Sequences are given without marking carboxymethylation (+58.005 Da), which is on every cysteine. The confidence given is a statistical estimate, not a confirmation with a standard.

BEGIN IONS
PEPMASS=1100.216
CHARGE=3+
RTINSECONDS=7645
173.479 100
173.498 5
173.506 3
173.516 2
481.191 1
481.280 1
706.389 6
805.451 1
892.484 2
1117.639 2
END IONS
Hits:
  LVTSPGQHLLAPEDVVSCCLDLSVPSISFR (prob. 0.60)
  something unlisted (prob. 0.40)
Fragment assignments: y6 = 706.389; y7 = 805.451; y8 = 892.484; b11 = 1117.639

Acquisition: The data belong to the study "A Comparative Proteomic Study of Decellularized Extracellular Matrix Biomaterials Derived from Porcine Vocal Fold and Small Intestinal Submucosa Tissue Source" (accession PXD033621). The specimen is from Sus scrofa. Sample details: material: vocal fold; treatment: decellularized. The protease here was trypsin. Mass spectrometer: Orbitrap Fusion.